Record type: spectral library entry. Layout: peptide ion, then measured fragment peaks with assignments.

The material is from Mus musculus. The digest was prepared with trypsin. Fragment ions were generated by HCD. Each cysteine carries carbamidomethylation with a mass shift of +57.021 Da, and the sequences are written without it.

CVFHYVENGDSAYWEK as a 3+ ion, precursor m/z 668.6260
[120.080, 100] <immonium F>
[288.134, 40] <WE-CO internal>
[136.075, 37] <immonium Y>
[232.111, 25] <a2>
[430.150, 23]
[544.234, 23] <b4>
[759.308, 22]
[959.423, 21]
[110.071, 20] <immonium H>
[707.295, 19] <b5>
[462.234, 17] <y3>
[625.297, 16] <y4>
[783.366, 15] <y6>
[306.144, 13]
[806.364, 12] <b6>
[159.091, 12] <immonium W>
[159.076, 12] <SA internal>
[131.081, 12] <SA-CO internal>
[1031.461, 12]
[1030.460, 11]
[133.043, 10] <a1>
[102.055, 9] <immonium E>
[285.134, 9] <FH internal>
[219.112, 9]
[276.155, 9] <y2>
[935.406, 9] <b7>
[191.117, 9]
[258.144, 8] <y2-H2O>
[389.688, 8]
[147.113, 8] <y1>
[696.335, 8] <y5>
[872.392, 8]
[543.233, 8]
[679.301, 7] <y5-NH3>
[260.106, 7] <b2>
[955.413, 7] <y8>
[448.198, 6] <FHY internal>
[516.239, 6] <a4>
[898.396, 6] <y7>
[129.102, 6] <y1-H2O>
[354.152, 6] <b5^2+>
[467.224, 5]
[293.091, 5]
[298.096, 5]
[942.400, 5]
[1069.457, 5] <y9>
[130.086, 5] <y1-NH3>
[130.065, 5]
[215.084, 4]
[377.182, 4]
[113.071, 4]
[251.150, 4]
[672.276, 4]
[316.128, 4] <WE internal>
[141.066, 4] <SA-H2O internal>
[742.282, 4]
[1178.528, 4]
[446.202, 3]
[226.082, 3]
[676.308, 3]
[201.123, 3]
[221.128, 3]
[1013.445, 3]
[350.150, 3] <YW internal>
Confidence: near certain

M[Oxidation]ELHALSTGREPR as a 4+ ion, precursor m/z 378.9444
[401.713, 100] <y7^2+>
[272.173, 87] <y2>
[110.072, 66] <immonium H>
[493.774, 63] <y9^2+>
[458.255, 55] <y8^2+>
[375.205, 34] <y10^3+>
[171.150, 28]
[218.122, 28]
[362.947, 27] <precursor-CH4SO^4+>
[645.334, 27]
[175.119, 23] <y1>
[363.198, 23] <precursor-CH4SO^4+ 13C>
[463.230, 22] <b4-CH4SO>
[129.103, 22]
[157.134, 21] <AL-CO internal>
[358.197, 20] <y6^2+>
[531.254, 18]
[232.119, 17]
[449.910, 15]
[147.113, 14]
[136.076, 13]
[459.238, 11]
[597.313, 10] <y5-NH3>
[199.145, 10]
[715.375, 10]
[572.316, 10]
[102.055, 10] <immonium E>
[558.306, 10]
[562.302, 9] <y10^2+>
[251.151, 9] <LH internal>
[511.788, 9]
[412.900, 9] <y11^3+>
[185.129, 9] <AL internal>
[130.087, 9]
[307.673, 8] <y5^2+>
[120.081, 8]
[326.172, 8] <b3-CH4SO>
[362.183, 8]
[644.340, 8]
[174.055, 8]
[627.324, 8]
[112.087, 8] <immonium R-NH3>
[540.282, 8]
[197.129, 7]
[517.242, 7]
[503.259, 7]
[785.393, 7] <y7-NH3>
[173.129, 7] <LS-CO internal>
[561.326, 6]
[169.134, 6]
[416.227, 6]
[439.231, 6]
[209.104, 6] <HA internal>
[393.209, 6]
[383.703, 6]
[201.124, 6] <LS internal>
[310.182, 5]
[534.268, 5] <b5-CH4SO>
[166.062, 5]
[167.046, 5]
[267.638, 5]
[406.205, 5]
[392.707, 5] <y7-H2O^2+>
[161.093, 5]
Confidence: near certain

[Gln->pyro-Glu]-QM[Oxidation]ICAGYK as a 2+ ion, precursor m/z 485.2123
[588.310, 100]
[489.241, 56]
[399.727, 55]
[701.394, 53]
[259.075, 52] <b2>
[598.265, 51] <y5>
[183.149, 42]
[195.076, 41] <b2-CH4SO>
[711.349, 33] <y6>
[855.468, 30]
[438.234, 29] <y4>
[167.081, 26]
[211.144, 24]
[367.197, 22] <y3>
[147.113, 22] <y1>
[742.384, 21]
[268.165, 21]
[155.081, 20]
[798.447, 17]
[199.180, 16]
[500.257, 16]
[360.199, 16]
[129.102, 13] <y1-H2O>
[127.086, 12]
[289.096, 12] <CAG internal>
[310.176, 12] <y2>
[130.086, 11] <y1-NH3>
[136.076, 9] <immonium Y>
[344.164, 9] <a3>
[280.165, 8]
[227.175, 7]
[372.159, 7] <b3>
[175.119, 7]
[353.254, 7]
[441.180, 7]
[339.239, 6]
[171.113, 6]
[424.165, 6]
[133.043, 6] <immonium C(cam)>
[232.140, 5]
[428.238, 5]
[143.118, 5]
[240.170, 5]
[629.300, 5]
[581.237, 4] <y5-NH3>
[452.159, 4] <CAGY internal>
[471.231, 4]
[310.212, 4]
[231.080, 4] <a2>
[232.075, 4]
[367.233, 4]
[453.213, 4] <precursor-CH4SO^2+>
[139.086, 4]
[131.118, 3]
[389.185, 3]
[193.097, 3]
[397.697, 3]
[178.050, 3]
[274.122, 3]
[381.249, 3]
[402.181, 2] <ICAG internal>
[452.323, 2]
[343.172, 2]
[185.165, 2]
Confidence: near certain

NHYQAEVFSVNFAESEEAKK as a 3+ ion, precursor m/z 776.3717
[120.081, 100] <immonium F>
[842.379, 64] <b7>
[743.311, 55] <b6>
[891.442, 46] <y8>
[1152.553, 43] <y10>
[630.307, 31]
[1058.469, 30] <b9-H2O>
[759.387, 29]
[1038.510, 28] <y9>
[820.405, 26] <y7>
[252.109, 26] <b2>
[129.102, 25] <y1-H2O>
[517.224, 25]
[489.286, 25]
[488.283, 21]
[691.362, 20] <y6>
[749.395, 19]
[989.447, 18] <b8>
[288.134, 16]
[1076.480, 16] <b9>
[614.267, 13] <b5>
[602.312, 13]
[147.113, 13] <y1>
[712.407, 12]
[374.240, 12]
[415.173, 11] <b3>
[543.231, 11] <b4>
[516.219, 11]
[758.402, 11]
[529.738, 11] <b9-H2O^2+>
[613.281, 11]
[472.259, 11]
[316.166, 11]
[1338.655, 10] <y12>
[421.693, 10] <b7^2+>
[235.082, 10] <b2-NH3>
[217.097, 10] <FS-H2O internal>
[229.093, 10]
[471.257, 10]
[234.124, 9] <NF-CO internal>
[346.245, 8] <y3>
[102.055, 8] <immonium E>
[1135.527, 8] <y10-NH3>
[1251.621, 8] <y11>
[159.113, 8]
[685.396, 8]
[475.288, 7] <y4>
[1157.538, 7] <b10-H2O>
[732.386, 7]
[675.365, 7]
[235.108, 7] <FS internal>
[275.208, 7] <y2>
[262.119, 7] <NF internal>
[726.284, 7] <b6-NH3>
[136.076, 6] <immonium Y>
[110.071, 6] <immonium H>
[372.159, 6] <b6^2+>
[130.086, 6] <y1-NH3>
[260.139, 6]
[576.780, 6] <y10^2+>
[585.285, 6]
[1485.723, 6] <y13>
[1289.589, 6] <b11>
[214.119, 6] <VN internal>
Confidence: near certain